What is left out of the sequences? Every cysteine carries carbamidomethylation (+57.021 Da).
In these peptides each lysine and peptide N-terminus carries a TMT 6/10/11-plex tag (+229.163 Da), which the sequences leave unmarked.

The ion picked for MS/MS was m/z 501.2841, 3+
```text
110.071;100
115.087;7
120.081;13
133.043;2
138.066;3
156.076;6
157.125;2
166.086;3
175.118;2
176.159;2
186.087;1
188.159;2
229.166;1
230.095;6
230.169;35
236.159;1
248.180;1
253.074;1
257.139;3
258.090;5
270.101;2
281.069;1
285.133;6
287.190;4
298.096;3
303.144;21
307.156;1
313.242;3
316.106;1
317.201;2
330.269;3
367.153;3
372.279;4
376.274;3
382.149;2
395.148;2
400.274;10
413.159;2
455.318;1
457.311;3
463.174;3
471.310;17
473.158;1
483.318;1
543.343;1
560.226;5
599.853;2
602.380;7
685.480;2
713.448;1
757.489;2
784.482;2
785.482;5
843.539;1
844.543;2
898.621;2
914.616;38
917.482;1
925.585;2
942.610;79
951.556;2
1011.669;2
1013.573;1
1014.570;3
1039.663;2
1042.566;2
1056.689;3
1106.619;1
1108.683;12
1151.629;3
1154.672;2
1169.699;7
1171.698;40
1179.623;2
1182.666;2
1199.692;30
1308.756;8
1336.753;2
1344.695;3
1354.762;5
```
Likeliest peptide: GIANKPCHF
Confidence in the match: 99%
Elemental formula: C62[13C]8H110N16[15N]2O16S | Calculated mass: 1500.8277 Da | Precursor mass error: +1.8 ppm | Cleavages seen: 8 of 8 | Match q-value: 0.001 | Organism: Nematostella vectensis | Neutral mass: 1500.830 Da | Specificity: one end was not made by the enzyme | Residues whose order the peaks leave open: none
Assignments:
110.071: imm H
120.081: imm F
133.043: imm C(cam)
166.086: y_1
186.087: internal-AN
230.095: internal-PC-CO
230.169: cleaved tag
258.090: internal-PC
270.101: internal-CH-CO
285.133: y_2-H2O
287.190: b_1
298.096: internal-CH
303.144: y_2
372.279: a_2
395.148: internal-PCH
400.274: b_2
455.318: internal-KP
463.174: y_3
471.310: b_3
543.343: internal-ANK
560.226: y_4
914.616: a_5
917.482: y_5
925.585: b_5-NH3
942.610: b_5
1011.669: a_6
1039.663: b_6
1171.698: a_7
1182.666: b_7-NH3
1199.692: b_7
1308.756: a_8
1336.753: b_8

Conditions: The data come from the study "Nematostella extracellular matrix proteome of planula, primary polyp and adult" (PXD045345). The sample comes from Nematostella vectensis. The sample was digested using trypsin. Spectra from Q Exactive.